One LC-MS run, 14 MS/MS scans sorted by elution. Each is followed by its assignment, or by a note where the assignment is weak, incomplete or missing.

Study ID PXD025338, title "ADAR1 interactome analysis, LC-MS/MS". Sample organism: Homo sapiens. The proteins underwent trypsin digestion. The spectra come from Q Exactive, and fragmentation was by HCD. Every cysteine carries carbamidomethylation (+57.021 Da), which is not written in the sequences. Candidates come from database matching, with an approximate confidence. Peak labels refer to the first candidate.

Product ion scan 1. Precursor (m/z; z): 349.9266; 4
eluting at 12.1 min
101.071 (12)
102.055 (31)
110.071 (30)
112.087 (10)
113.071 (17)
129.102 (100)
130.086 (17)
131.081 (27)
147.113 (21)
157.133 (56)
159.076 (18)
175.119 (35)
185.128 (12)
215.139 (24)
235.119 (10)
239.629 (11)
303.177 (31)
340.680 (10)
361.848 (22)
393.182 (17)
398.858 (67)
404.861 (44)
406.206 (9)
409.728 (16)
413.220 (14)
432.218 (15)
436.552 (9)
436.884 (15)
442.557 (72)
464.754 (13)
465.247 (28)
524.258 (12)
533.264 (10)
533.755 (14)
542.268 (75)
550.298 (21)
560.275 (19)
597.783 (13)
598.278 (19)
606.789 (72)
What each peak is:
175.12 → y1 +R
303.18 → y2 +Q
432.22 → y3 +E
560.28 → y4 +Q
542.27 → y8^2
361.85 → y8^3
606.79 → y9^2 +E
404.86 → y9^3
442.56 → y10^3 +L
185.13 → b2 +AL
533.26 → y8-18^2
533.76 → y8-17^2
597.78 → y9-18^2
598.28 → y9-17^2
157.13 → a2
524.26 → internal ETRH
101.07 → imm. Q
102.06 → imm. E
110.07 → imm. H
112.09 → imm. R-17
ID: ALETRHEQEQR [90%]
Precursor mass error: -5.9 ppm; Protein: Enhancer of mRNA-decapping protein 4 (EDC4, Q6P2E9); Species: Homo sapiens; Precursor neutral mass: 1395.677 Da

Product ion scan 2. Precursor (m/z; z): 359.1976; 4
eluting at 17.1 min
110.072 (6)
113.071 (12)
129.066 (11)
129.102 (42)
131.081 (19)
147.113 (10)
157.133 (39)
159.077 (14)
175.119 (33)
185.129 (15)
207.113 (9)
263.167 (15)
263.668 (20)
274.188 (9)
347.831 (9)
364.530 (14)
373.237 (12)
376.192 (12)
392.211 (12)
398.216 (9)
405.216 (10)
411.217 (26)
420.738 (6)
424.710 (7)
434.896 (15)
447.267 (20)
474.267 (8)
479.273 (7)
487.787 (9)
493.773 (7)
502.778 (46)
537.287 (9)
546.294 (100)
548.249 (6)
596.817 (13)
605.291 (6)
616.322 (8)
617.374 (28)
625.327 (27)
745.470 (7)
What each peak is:
175.12 → y1 +R
447.27 → y4 +SGK
617.37 → y6 +GL
745.47 → y7 +K
373.24 → y7^2
474.27 → y9^2 +SD
502.78 → y10^2 +G
546.29 → y11^2 +S
364.53 → y11^3
596.82 → y12^2 +T
398.22 → y12^3
625.33 → y13^2 +G
185.13 → b2 +LA
493.77 → y10-18^2
537.29 → y11-18^2
616.32 → y13-18^2
157.13 → a2
129.07 → internal AG
131.08 → internal GT-28
159.08 → internal GT
ID: LAGTSGSDKGLSGKR [99%]
Precursor mass error: -1.5 ppm; Protein: Thymocyte nuclear protein 1 (THYN1, Q9P016); Species: Homo sapiens; Precursor neutral mass: 1432.761 Da

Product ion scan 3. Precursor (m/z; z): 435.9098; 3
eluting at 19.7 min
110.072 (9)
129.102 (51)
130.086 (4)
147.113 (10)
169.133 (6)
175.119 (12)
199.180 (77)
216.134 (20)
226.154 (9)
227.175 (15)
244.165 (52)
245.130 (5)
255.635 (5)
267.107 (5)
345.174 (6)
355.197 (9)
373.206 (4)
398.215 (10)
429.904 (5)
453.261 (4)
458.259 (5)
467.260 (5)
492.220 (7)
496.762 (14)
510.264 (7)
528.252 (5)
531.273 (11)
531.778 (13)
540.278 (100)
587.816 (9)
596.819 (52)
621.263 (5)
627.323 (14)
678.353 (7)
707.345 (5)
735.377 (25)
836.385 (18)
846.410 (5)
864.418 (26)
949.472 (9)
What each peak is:
147.11 → y1 +K
244.17 → y2 +P
373.21 → y3 +E
510.26 → y4 +H
255.64 → y4^2
678.35 → y6 +PA
735.38 → y7 +G
864.42 → y8 +E
496.76 → y9^2 +K
540.28 → y10^2 +S
596.82 → y11^2 +L
398.22 → y11^3
227.18 → b2 +LL
467.26 → b9^2
531.78 → b10^2 +E
129.10 → y1-18
130.09 → y1-17
226.15 → y2-18
355.20 → y3-18
846.41 → y8-18
531.27 → y10-18^2
587.82 → y11-18^2
458.26 → b9-18^2
199.18 → a2
429.90 → precursor-18^3
216.13 → internal SK
267.11 → internal HE
345.17 → internal SKE
110.07 → imm. H
ID: LLSKEGPAHEPK [99%]
Precursor mass error: -1.0 ppm; Protein: Double-stranded RNA-specific adenosine deaminase (ADAR, P55265); Species: Homo sapiens; Precursor neutral mass: 1304.708 Da

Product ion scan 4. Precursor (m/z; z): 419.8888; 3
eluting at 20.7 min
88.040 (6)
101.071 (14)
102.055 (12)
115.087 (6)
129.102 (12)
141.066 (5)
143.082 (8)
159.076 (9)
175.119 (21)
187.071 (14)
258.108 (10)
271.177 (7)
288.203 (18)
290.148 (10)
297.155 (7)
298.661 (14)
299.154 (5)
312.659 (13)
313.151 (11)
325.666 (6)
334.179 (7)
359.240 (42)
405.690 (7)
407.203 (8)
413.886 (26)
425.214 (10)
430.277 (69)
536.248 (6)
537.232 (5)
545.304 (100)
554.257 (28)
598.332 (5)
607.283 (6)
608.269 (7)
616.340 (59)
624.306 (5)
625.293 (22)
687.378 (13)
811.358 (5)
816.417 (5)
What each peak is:
175.12 → y1 +R
288.20 → y2 +L
359.24 → y3 +A
430.28 → y4 +A
545.30 → y5 +D
616.34 → y6 +A
687.38 → y7 +A
816.42 → y8 +E
271.18 → y2-17
598.33 → y6-18
297.16 → b3-17
425.21 → b4-17
554.26 → b5-17
624.31 → b6-18
625.29 → b6-17
312.66 → b6-18^2
313.15 → b6-17^2
811.36 → b8-17
405.69 → b8-18^2
101.07 → a1
413.89 → precursor-18^3
115.09 → internal AA-28
143.08 → internal AA
159.08 → internal AD-28
187.07 → internal AD
258.11 → internal QE
88.04 → imm. D
102.06 → imm. E
ID: QGKQEAADAALR [99%]
Precursor mass error: -2.2 ppm; Protein: Double-stranded RNA-specific adenosine deaminase (ADAR, P55265); Species: Homo sapiens; Precursor neutral mass: 1256.645 Da

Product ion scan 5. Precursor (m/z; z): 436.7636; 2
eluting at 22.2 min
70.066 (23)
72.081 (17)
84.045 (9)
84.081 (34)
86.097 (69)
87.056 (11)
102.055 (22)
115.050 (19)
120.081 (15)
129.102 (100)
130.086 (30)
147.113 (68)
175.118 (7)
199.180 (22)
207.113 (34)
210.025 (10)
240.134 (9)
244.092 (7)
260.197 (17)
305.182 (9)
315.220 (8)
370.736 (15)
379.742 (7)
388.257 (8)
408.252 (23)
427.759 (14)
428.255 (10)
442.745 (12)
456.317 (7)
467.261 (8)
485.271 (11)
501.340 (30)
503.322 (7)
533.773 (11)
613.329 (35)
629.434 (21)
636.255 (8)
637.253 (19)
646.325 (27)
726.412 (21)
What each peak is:
147.11 → y1 +K
260.20 → y2 +I
388.26 → y3 +Q
501.34 → y4 +L
629.43 → y5 +K
315.22 → y5^2
379.74 → y6^2 +E
408.25 → y7^2 +G
115.05 → b2 +GG
244.09 → b3 +E
485.27 → b5 +KL
613.33 → b6 +Q
726.41 → b7 +I
129.10 → y1-18
130.09 → y1-17
370.74 → y6-18^2
467.26 → b5-18
87.06 → a2
427.76 → precursor-18^2
84.05 → imm. E-18
84.08 → imm. K-17
86.10 → imm. L/I
102.06 → imm. E
ID: GGEKLQIK [99%]
Precursor mass error: -0.1 ppm; Protein: Double-stranded RNA-specific adenosine deaminase (ADAR, P55265); Species: Homo sapiens; Precursor neutral mass: 871.513 Da

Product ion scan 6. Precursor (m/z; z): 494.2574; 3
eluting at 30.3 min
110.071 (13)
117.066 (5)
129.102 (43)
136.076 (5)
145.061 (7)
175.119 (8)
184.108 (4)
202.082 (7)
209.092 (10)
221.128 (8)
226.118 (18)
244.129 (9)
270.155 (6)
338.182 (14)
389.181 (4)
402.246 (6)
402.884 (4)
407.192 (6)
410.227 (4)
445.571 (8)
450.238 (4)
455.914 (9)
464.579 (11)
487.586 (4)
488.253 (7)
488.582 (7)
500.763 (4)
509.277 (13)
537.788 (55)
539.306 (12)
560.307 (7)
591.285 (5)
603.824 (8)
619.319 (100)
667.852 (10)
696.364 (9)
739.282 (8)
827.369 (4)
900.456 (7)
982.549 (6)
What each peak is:
175.12 → y1 +R
338.18 → y2 +Y
509.28 → y8^2
537.79 → y9^2 +G
619.32 → y10^2 +Y
455.91 → y11^3 +K
244.13 → b2 +DK
407.19 → b3 +Y
500.76 → y8-17^2
226.12 → b2-18
389.18 → b3-18
488.25 → precursor-18^3
488.58 → precursor-17^3
136.08 → imm. Y
ID: DKYGPPVRTEYR [90%]
Precursor mass error: +2.3 ppm; Protein: Serine/arginine-rich splicing factor 6 (SRSF6, Q13247); Species: Homo sapiens; Precursor neutral mass: 1479.750 Da

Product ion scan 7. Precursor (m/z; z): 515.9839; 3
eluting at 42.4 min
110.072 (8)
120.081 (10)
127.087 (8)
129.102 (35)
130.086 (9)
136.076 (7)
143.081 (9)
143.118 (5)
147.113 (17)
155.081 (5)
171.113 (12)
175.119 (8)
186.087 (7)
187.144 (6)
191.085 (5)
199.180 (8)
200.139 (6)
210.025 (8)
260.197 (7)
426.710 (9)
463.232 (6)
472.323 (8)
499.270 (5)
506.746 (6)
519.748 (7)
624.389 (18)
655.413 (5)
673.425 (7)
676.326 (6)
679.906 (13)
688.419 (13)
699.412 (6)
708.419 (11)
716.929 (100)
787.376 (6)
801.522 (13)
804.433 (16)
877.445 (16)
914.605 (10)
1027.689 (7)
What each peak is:
147.11 → y1 +K
260.20 → y2 +I
187.14 → y3^2 +L
673.43 → y6 +DGK
801.52 → y7 +K
914.61 → y8 +I
1027.69 → y9 +L
624.39 → y11^2 +GY
688.42 → y12^2 +Q
716.93 → y13^2 +G
171.11 → b2 +IG
129.10 → y1-18
130.09 → y1-17
655.41 → y6-18
679.91 → y12-17^2
708.42 → y13-17^2
143.12 → a2
186.09 → internal GQ
136.08 → imm. Y
ID: IGQGYLIKDGKLIK [99%]
Precursor mass error: +0.6 ppm; Protein: Large ribosomal subunit protein uL3 (RPL3, P39023); Species: Homo sapiens; Precursor neutral mass: 1544.930 Da

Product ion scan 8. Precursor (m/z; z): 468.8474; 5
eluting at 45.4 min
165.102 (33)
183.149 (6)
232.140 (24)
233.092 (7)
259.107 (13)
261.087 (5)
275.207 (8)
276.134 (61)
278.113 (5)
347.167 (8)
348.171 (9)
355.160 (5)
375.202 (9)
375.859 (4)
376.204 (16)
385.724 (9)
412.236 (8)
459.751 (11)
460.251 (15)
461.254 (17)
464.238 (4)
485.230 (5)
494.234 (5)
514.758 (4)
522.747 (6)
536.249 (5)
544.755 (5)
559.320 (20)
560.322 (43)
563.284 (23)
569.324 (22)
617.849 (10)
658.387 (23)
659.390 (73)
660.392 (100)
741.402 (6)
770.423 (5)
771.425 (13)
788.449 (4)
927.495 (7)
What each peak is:
275.21 → y2 +KK
927.50 → y7
569.32 → y9^2 +PI
617.85 → y10^2 +P
412.24 → y10^3
560.32 → y9-18^2
494.23 → b9-18^2
544.76 → b10-18^2
ID: QGDVYRQGTTPPIWHLTDKK [60%]
Precursor neutral mass: 2339.201 Da

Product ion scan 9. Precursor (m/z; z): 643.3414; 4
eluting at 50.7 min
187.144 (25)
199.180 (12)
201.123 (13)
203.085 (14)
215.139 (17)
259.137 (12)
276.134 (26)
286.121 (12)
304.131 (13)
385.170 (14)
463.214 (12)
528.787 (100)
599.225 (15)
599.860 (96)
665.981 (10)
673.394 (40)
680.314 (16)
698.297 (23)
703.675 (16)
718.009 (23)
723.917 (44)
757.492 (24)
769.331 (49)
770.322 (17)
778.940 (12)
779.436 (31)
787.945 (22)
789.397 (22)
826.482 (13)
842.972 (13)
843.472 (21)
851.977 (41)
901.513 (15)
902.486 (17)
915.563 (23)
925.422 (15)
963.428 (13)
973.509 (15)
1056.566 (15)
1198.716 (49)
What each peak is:
757.49 → y7
915.56 → y9 +SA
1198.72 → y12 +PSV
599.86 → y12^2
673.39 → y13^2 +F
723.92 → y14^2 +T
787.95 → y15^2 +Q
851.98 → y17^2 +GA
901.51 → y18^2 +V
276.13 → b2 +FQ
599.23 → b4 +YC
698.30 → b5 +V
769.33 → b6 +A
925.42 → b8 +VG
201.12 → y2-17
778.94 → y15-18^2
779.44 → y15-17^2
842.97 → y17-18^2
843.47 → y17-17^2
ID: FQYCVAVGAQTFPSVSAPSKKVAK [99%]
Precursor mass error: +0.1 ppm; Protein: Double-stranded RNA-specific adenosine deaminase (ADAR, P55265); Species: Homo sapiens; Precursor neutral mass: 2569.336 Da

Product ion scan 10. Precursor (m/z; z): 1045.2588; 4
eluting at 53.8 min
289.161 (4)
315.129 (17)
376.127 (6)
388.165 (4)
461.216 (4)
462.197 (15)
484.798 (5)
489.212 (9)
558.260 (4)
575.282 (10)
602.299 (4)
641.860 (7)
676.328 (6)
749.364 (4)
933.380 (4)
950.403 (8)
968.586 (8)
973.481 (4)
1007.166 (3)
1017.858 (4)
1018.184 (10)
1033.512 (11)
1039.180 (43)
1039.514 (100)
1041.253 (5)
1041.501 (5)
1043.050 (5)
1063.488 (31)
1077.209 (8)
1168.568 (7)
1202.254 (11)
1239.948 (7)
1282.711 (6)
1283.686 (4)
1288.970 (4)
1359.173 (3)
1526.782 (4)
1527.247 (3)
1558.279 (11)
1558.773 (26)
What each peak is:
289.16 → y2 +NR
968.59 → y8
484.80 → y8^2
1282.71 → y11 +GQE
641.86 → y11^2
1558.28 → y28^2
1039.18 → y28^3
315.13 → b3 +NAE
462.20 → b4 +F
575.28 → b5 +L
676.33 → b6 +T
950.40 → b8 +CN
1063.49 → b9 +I
558.26 → b5-17
933.38 → b8-17
376.13 → internal TCN
388.17 → internal CNI
489.21 → internal LTCN
1039.51 → y28^3+i
1558.77 → y28^2+i
ID: NAEFLTCNIPTSNASNNM(ox)VTTEKVENGQEPVIKLENR [90%]
Precursor mass error: +0.1 ppm; Protein: Double-stranded RNA-specific adenosine deaminase (ADAR, P55265); Species: Homo sapiens; Precursor neutral mass: 4177.006 Da

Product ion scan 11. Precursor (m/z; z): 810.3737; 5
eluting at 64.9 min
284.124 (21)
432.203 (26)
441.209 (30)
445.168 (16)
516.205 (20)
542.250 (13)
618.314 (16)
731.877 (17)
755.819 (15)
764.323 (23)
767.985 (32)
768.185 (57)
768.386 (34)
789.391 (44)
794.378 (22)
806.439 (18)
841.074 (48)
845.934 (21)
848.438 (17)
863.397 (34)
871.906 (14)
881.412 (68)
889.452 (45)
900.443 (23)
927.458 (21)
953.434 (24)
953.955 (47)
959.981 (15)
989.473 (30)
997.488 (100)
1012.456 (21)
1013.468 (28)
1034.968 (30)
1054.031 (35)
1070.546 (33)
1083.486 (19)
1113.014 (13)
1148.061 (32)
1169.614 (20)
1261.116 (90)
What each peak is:
618.31 → y10^2
731.88 → y12^2 +NL
789.39 → y13^2 +D
845.93 → y14^2 +L
889.45 → y15^2 +S
997.49 → y17^2 +SE
1054.03 → y18^2 +I
1148.06 → y20^2 +GM
1261.12 → y22^2 +PE
841.07 → y22^3
794.38 → b8
881.41 → b9 +S
441.21 → b9^2
1012.46 → b10 +M
1083.49 → b11 +A
542.25 → b11^2
764.32 → b15^2
863.40 → b9-18
432.20 → b9-18^2
755.82 → b15-17^2
284.12 → internal PEG
445.17 → internal SDNQ
ID: ALHGEATNSMASDNQPEGMISESLDNLESM(ox)MPNKVRK [45%]; or ALHGEATNSMASDNQPEGMISESLDNLESMM(ox)PNKVRK [45%]
The fragments leave the site open.
Protein: Double-stranded RNA-specific adenosine deaminase (ADAR, P55265); Species: Homo sapiens; Precursor neutral mass: 4046.832 Da

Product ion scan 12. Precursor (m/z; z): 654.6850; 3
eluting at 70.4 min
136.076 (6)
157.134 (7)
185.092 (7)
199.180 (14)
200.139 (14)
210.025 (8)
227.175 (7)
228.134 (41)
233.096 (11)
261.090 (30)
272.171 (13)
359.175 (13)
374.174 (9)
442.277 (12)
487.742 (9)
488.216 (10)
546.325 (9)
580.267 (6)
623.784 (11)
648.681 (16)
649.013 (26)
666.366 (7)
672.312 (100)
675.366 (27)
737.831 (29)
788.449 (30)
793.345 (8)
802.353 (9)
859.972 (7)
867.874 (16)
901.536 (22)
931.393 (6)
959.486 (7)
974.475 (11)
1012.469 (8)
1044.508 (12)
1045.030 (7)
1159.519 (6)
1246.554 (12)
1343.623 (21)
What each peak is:
546.33 → y5
675.37 → y6 +E
788.45 → y7 +L
901.54 → y8 +L
859.97 → y16^2
200.14 → y2-18
931.39 → b9-17
648.68 → precursor-18^3
649.01 → precursor-17^3
ID: QDAAMKAMTILLEEAKAK [90%]
Precursor mass error: +0.3 ppm; Protein: Double-stranded RNA-specific adenosine deaminase (ADAR, P55265); Species: Homo sapiens; Precursor neutral mass: 1961.033 Da

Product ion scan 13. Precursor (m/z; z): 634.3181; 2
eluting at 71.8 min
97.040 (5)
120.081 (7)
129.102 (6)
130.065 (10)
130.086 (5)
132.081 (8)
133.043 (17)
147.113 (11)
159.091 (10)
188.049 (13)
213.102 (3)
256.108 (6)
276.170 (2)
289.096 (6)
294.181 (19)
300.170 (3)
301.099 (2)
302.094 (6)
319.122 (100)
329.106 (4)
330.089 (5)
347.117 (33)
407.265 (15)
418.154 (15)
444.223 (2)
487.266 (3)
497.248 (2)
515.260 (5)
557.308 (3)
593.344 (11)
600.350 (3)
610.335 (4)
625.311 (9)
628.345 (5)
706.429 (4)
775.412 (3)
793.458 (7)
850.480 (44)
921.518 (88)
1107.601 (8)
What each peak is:
147.11 → y1 +K
294.18 → y2 +F
407.27 → y3 +L
593.34 → y4 +W
706.43 → y5 +L
793.46 → y6 +S
850.48 → y7 +G
921.52 → y8 +A
1107.60 → y9 +W
347.12 → b2 +CW
418.15 → b3 +A
129.10 → y1-18
130.09 → y1-17
276.17 → y2-18
329.11 → b2-18
133.04 → a1
319.12 → a2
625.31 → precursor-18^2
300.17 → internal LW
444.22 → internal GSLW
120.08 → imm. F
159.09 → imm. W
ID: CWAGSLWLFK [99%]
Precursor mass error: -0.2 ppm; Protein: Methylosome protein WDR77 (WDR77, Q9BQA1); Species: Homo sapiens; Precursor neutral mass: 1266.622 Da

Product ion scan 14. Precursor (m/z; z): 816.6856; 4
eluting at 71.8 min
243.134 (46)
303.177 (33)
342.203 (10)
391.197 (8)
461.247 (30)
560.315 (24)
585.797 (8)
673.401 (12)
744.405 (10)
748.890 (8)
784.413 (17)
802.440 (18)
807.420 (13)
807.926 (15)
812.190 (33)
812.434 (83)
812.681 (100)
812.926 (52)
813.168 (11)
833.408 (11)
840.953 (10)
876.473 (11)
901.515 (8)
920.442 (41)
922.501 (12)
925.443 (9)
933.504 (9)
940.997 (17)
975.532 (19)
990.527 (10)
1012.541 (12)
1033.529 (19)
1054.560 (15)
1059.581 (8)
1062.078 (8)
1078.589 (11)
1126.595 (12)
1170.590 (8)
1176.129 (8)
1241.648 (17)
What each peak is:
303.18 → y2 +QR
833.41 → y8
920.44 → y9 +S
1033.53 → y10 +I
1170.59 → y11 +H
585.80 → y11^2
748.89 → y15^2
784.41 → y16^2 +A
840.95 → y17^2 +L
876.47 → y18^2 +A
941.00 → y19^2 +E
990.53 → y20^2 +V
1054.56 → y22^2 +GA
744.41 → b22^3
812.19 → precursor-18^4
812.43 → precursor-17^4
243.13 → internal IE
812.68 → precursor-17^4+i
812.93 → precursor-17^4+2i
ID: QSAEKLIEEKGAVEALAAALAHISGATSVDQR [90%]
Precursor mass error: -0.7 ppm; Protein: Nucleolar RNA helicase 2 (DDX21, Q9NR30); Species: Homo sapiens; Precursor neutral mass: 3262.713 Da